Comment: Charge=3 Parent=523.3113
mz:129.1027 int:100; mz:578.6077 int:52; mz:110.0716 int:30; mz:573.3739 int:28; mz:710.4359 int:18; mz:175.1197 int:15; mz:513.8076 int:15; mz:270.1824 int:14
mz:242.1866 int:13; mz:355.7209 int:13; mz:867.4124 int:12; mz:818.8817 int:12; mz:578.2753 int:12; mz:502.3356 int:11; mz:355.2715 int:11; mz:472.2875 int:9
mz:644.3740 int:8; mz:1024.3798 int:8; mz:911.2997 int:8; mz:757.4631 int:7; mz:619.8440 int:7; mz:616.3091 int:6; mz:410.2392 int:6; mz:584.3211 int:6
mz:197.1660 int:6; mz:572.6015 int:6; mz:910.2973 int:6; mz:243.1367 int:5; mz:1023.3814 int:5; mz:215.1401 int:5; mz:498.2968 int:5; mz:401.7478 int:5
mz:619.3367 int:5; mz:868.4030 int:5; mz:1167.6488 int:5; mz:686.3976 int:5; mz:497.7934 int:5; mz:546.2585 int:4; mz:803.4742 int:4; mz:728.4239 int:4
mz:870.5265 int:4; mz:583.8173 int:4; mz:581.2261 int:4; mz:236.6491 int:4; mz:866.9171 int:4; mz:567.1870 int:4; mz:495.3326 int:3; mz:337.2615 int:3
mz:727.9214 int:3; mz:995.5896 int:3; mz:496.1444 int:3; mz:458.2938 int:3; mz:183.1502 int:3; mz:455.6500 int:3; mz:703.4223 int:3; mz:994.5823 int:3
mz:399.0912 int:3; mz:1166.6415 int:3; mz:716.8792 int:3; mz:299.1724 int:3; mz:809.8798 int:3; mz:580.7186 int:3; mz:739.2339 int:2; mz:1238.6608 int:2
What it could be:
1. LGQVGDKIIATPISR - very likely, 90%
Chemical formula: C69H122N20O21
Bond coverage: 7 of 14
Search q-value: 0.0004
Neutral mass: 1566.912 Da
Assignments: 175.1197 = y1, 472.2875 = y4, 236.6491 = y4^2, 644.3740 = y6, 757.4631 = y7, 727.9214 = y14^2, 299.1724 = b3, 995.5896 = b10, 498.2968 = b10^2, 728.4239 = y14^2 13C

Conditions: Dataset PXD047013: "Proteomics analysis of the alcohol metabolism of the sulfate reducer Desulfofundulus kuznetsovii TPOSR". Origin (species): Desulfofundulus sp. TPOSR. Experimental condition: strain: TPOSR (DSM 110707); genome: GCF_011393055.1; material: cells; treatment: lactate (20 mM) as electron donor; time: mid-exponential phase. Digestion was done with trypsin. Instrument: Orbitrap Exploris 480 (fragmentation by HCD).